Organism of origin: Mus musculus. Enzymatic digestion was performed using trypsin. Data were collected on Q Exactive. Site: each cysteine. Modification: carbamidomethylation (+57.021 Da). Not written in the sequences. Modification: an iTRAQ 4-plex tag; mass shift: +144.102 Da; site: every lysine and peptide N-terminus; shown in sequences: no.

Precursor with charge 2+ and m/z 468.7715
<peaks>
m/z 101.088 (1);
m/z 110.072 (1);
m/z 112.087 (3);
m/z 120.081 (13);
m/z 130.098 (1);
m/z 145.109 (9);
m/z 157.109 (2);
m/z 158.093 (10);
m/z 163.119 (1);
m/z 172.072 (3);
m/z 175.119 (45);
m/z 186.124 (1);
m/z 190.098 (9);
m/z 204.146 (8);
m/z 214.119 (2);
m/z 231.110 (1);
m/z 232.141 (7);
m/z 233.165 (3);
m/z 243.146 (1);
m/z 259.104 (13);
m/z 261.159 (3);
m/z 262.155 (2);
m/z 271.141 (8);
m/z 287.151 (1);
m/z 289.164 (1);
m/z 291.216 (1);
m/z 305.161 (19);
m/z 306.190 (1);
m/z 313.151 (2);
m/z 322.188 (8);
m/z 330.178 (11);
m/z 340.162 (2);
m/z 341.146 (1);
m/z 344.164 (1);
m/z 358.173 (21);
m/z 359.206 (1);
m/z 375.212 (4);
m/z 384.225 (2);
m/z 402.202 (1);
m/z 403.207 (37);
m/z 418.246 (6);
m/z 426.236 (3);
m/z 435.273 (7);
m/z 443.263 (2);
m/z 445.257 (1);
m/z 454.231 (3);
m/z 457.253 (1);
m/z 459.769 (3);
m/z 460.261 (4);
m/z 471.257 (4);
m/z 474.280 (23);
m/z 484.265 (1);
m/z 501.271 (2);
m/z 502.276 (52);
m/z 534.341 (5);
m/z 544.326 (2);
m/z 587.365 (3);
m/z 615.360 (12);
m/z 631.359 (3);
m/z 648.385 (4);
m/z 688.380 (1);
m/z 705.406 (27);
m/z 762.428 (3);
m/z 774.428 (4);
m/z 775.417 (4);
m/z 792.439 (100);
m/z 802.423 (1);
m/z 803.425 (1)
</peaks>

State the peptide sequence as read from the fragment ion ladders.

The precursor m/z of 468.7715 at charge 2+ translates to a neutral mass of 935.528 Da.

Stepping through the y ions from the C-terminus, beginning from water plus a proton (19.018):
y1 175.119: +156.101 = R
y2 322.188: +147.069 = F
y3 435.273: +113.085 = L/I
y4 534.341: +99.068 = V
y5 648.385: +114.044 = N
y6 705.406: +57.021 = G
Remainder from the last y ion to MH+: 231.13 = S with the terminal +144.10

With a proton (1.007) as the starting point, the b ladder from the N-terminus reads:
b1 232.141: +231.134 = S with the terminal +144.10
b2 289.164: +57.023 = G
b3 403.207: +114.043 = N
b4 502.276: +99.069 = V
b5 615.360: +113.084 = L/I
b6 762.428: +147.068 = F
What is left from the last b ion to MH+ less water: 156.10 = R

The peptide SGNVIFR is the match, with a theoretical mass of 935.531 Da. The mass differences alone cannot distinguish L from I.

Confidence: secure, 99%
Identified fragments:
175.119	y1
322.188	y2
435.273	y3
534.341	y4
648.385	y5
705.406	y6
232.141	b1
289.164	b2
403.207	b3
502.276	b4
615.360	b5
762.428	b6
157.109	y1-H2O
158.093	y1-NH3
305.161	y2-NH3
418.246	y3-NH3
631.359	y5-NH3
688.380	y6-NH3
484.265	b4-H2O
204.146	a1
375.212	a3
474.280	a4
587.365	a5
459.769	precursor-H2O(2+)
460.261	precursor-NH3(2+)
172.072	int. GN
186.124	int. NV-CO
214.119	int. NV
233.165	int. IF-CO
261.159	int. IF
271.141	int. GNV
384.225	int. GNVI
112.087	imm R-NH3
120.081	imm F
145.109	cleaved tag